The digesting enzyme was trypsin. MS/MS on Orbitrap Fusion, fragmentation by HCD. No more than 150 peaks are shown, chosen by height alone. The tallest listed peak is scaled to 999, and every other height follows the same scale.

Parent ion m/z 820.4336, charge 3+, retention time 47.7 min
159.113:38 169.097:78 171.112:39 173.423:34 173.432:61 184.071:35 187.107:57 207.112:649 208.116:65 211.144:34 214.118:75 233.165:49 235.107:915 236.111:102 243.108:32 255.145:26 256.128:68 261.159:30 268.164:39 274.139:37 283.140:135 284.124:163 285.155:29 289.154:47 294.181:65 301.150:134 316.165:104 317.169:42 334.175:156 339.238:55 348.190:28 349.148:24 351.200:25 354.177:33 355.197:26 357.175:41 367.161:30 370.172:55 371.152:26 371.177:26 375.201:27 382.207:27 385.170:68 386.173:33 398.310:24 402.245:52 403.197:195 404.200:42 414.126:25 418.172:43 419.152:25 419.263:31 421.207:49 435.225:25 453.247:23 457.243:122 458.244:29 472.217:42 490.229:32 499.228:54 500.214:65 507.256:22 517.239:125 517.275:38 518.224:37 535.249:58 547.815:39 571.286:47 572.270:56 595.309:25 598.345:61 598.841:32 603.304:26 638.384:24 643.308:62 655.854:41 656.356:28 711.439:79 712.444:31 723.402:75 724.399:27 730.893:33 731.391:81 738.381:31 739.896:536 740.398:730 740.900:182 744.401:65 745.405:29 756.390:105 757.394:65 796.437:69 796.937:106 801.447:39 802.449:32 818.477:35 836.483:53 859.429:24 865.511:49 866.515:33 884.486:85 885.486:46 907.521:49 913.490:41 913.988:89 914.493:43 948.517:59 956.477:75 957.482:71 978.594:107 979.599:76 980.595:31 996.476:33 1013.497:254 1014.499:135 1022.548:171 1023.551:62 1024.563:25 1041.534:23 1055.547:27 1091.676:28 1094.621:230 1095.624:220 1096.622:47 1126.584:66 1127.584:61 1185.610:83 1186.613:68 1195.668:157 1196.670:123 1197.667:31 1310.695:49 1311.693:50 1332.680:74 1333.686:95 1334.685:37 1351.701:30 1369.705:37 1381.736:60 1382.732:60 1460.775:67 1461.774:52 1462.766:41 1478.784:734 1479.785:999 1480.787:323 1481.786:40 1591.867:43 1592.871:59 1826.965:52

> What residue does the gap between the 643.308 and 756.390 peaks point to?
The residue matching the gap of 113.082 is leucine or isoleucine (L/I), residue mass 113.084.

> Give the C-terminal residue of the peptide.
K, lysine.

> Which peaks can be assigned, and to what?
159.113 [internal SV-CO] | 169.097 [internal PA] | 171.112 [internal AV] | 187.107 [internal SV] | 207.112 [a2] | 208.116 [a2 isotope] | 211.144 [internal IP] | 214.118 [internal VN] | 233.165 [internal FI-CO] | 235.107 [b2] | 236.111 [b2 isotope] | 256.128 [internal SVS-H2O] | 261.159 [internal FI] | 274.139 [internal SVS] | 283.140 [internal VNS-H2O] | 284.124 [internal PAD] | 285.155 [internal AVN] | 294.181 [y2] | 301.150 [internal VNS] | 316.165 [b3-H2O] | 317.169 [b3-H2O isotope] | 334.175 [b3] | 339.238 [internal PLK] | 348.190 [internal SFI] | 385.170 [internal PADT] | 386.173 [internal PADT isotope] | 421.207 [internal SVSF] | 457.243 [y3] | 458.244 [y3 isotope] | 507.256 [a5] | 517.239 [b5-H2O] | 518.224 [b5-NH3] | 535.249 [b5] | 547.815 [y9^2] | 572.270 [y4] | 595.309 [internal PADTPL] | 638.384 [internal PLKLAD] | 643.308 [y5] | 655.854 [y11^2] | 656.356 [y11^2 isotope] | 730.893 [y13-H2O^2] | 738.381 [y6-H2O] | 739.896 [y13^2] | 740.398 [y13^2 isotope] | 740.900 [y13^2 2nd isotope] | 756.390 [y6] | 757.394 [y6 isotope] | 796.437 [y14^2] | 796.937 [y14^2 isotope] | 884.486 [y7] | 885.486 [y7 isotope] | 913.490 [y16^2] | 913.988 [y16^2 isotope] | 914.493 [y16^2 2nd isotope] | 1094.621 [y9] | 1095.624 [y9 isotope] | 1096.622 [y9 2nd isotope] | 1195.668 [y10] | 1196.670 [y10 isotope] | 1197.667 [y10 2nd isotope] | 1310.695 [y11] | 1311.693 [y11 isotope] | 1381.736 [y12] | 1382.732 [y12 isotope] | 1460.775 [y13-H2O] | 1461.774 [y13-H2O isotope] | 1462.766 [y13-H2O 2nd isotope] | 1478.784 [y13] | 1479.785 [y13 isotope] | 1480.787 [y13 2nd isotope] | 1481.786 [y13 3rd isotope] | 1591.867 [y14] | 1592.871 [y14 isotope]

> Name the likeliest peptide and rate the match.
YAVNSVSFIPADTPLKLADYFK
How sure: 98%
Close rivals: none in contention
Further peaks fit a co-eluting peptide: KLQDILPGIINQLGPDNLDNLR (3+), giving 402.245 [y3] | 517.275 [y4] | 711.439 [b6] | 744.401 [y6] | 859.429 [y7] | 865.511 [b8] | 956.477 [y8] | 978.594 [b9] | 1013.497 [y9] | 1091.676 [b10] | 1126.584 [y10]